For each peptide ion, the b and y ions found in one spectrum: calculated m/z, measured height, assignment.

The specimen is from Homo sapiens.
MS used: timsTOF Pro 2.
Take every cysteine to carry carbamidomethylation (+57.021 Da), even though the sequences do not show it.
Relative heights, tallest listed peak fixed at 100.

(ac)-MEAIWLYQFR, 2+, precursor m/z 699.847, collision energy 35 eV
303.101 52 b2
322.187 9 y2
374.138 58 b3
450.246 27 y3
487.222 39 b4
613.309 54 y4
673.301 15 b5
726.393 35 y5
912.473 100 y6
1025.557 18 y7
1096.594 9 y8
1225.636 15 y9

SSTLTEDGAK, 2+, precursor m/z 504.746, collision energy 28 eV
275.171 35 y3
276.119 35 b3
389.203 4 b4
390.198 25 y4
490.251 21 b5
519.241 29 y5
620.289 100 y6
733.373 86 y7
734.320 28 b7
834.420 95 y8
921.452 19 y9

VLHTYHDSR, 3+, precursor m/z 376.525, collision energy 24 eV
257.622 73 y4(2+)
262.151 26 y2
350.219 29 b3
376.198 48 b6(2+)
377.178 50 y3
389.678 33 y6(2+)
451.266 10 b4
458.207 100 y7(2+)
514.237 38 y4
514.749 43 y8(2+)
677.300 66 y5
778.348 79 y6
915.407 19 y7

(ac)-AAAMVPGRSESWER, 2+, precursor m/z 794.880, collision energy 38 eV
256.129 44 b3
387.170 28 b4
486.238 32 b5
577.273 17 y4
796.413 100 b8
949.449 7 y7
1012.488 32 b10
1103.523 28 y9

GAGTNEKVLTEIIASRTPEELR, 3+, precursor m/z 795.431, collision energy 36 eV
288.203 70 y2
401.178 26 b5
494.265 53 y8(2+)
530.221 48 b6
607.325 60 b12(2+)
642.867 90 y11(2+)
643.341 33 y5
658.315 13 b7
744.389 78 y6
757.384 74 b8
757.912 62 y13(2+)
814.454 100 y14(2+)
863.989 48 y15(2+)
871.476 60 b17(2+)
928.036 99 y16(2+)
984.523 60 b19(2+)
987.522 64 y8
992.557 15 y17(2+)
1049.045 77 b20(2+)
1049.579 72 y18(2+)
1100.558 38 b11
1128.613 12 y20(2+)
1213.642 52 b12

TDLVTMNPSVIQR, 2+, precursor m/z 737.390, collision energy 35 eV
330.166 41 b3
416.262 46 y3
429.234 18 b4
530.282 27 b5
699.415 100 y6
775.365 11 b7
813.458 24 y7
944.498 40 y8
959.450 8 b9
1045.546 45 y9
1144.614 41 y10

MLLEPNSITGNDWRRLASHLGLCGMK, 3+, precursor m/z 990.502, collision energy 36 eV
458.231 41 y8(2+)
698.354 56 b6
785.386 27 b7
892.449 100 b15(2+)
948.991 55 b16(2+)
957.483 36 y16(2+)
984.510 55 b17(2+)
1002.486 94 y9
1056.539 84 b10
1136.576 68 y20(2+)
1170.582 37 b11
1193.597 70 y21(2+)
1306.645 20 y23(2+)

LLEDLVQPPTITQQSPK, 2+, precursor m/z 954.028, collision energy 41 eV
244.166 42 y2
331.198 19 y3
459.256 21 y4
471.245 26 b4
584.329 57 b5
587.315 22 y5
683.397 41 b6
688.362 21 y6
811.456 73 b7
908.509 9 b8
999.547 11 y9
1096.600 100 y10
1219.693 6 b11
1224.658 19 y11
1323.727 17 y12
1436.811 10 y13
1576.858 13 b14
1663.890 10 b15

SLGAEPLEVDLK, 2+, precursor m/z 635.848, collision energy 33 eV
201.123 5 b2
258.145 18 b3
260.197 5 y2
329.182 14 b4
375.224 14 y3
458.225 15 b5
474.292 10 y4
555.277 6 b6
603.335 10 y5
668.361 3 b7
716.419 4 y6
797.404 5 b8
813.472 100 y7
896.472 4 b9
942.514 25 y8
1011.499 6 b10
1013.551 14 y9
1070.573 59 y10
1124.583 2 b11
1183.657 2 y11

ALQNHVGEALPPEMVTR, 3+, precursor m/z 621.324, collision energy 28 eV
415.215 77 y7(2+)
425.214 69 b8(2+)
460.733 73 b9(2+)
517.275 69 b10(2+)
564.289 46 b5
565.801 79 b11(2+)
635.318 75 y5
663.357 32 b6
720.379 9 b7
732.371 41 y6
829.424 43 y7
839.422 39 y15(2+)
849.421 52 b8
920.458 59 b9
942.508 9 y8
1033.542 100 b10

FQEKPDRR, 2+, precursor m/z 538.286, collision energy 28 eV
331.220 95 y2
533.272 65 b4
543.300 23 y4
671.395 48 y5
745.352 50 b6
800.437 39 y6
901.453 100 b7
928.496 29 y7

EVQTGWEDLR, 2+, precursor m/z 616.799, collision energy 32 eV
288.203 13 y2
357.177 24 b3
403.230 47 y3
458.225 17 b4
515.246 9 b5
532.273 37 y4
701.325 9 b6
718.352 29 y5
775.373 66 y6
830.368 2 b7
876.421 100 y7
945.395 8 b8
1004.480 16 y8
1103.548 8 y9

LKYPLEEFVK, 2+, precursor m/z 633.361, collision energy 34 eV
242.186 13 b2
393.250 10 y3
405.250 31 b3
522.292 11 y4
651.335 11 y5
744.429 8 b6
764.419 18 y6
861.472 100 y7
873.472 5 b7
1020.540 8 b8
1024.535 52 y8
1119.609 9 b9
1152.630 10 y9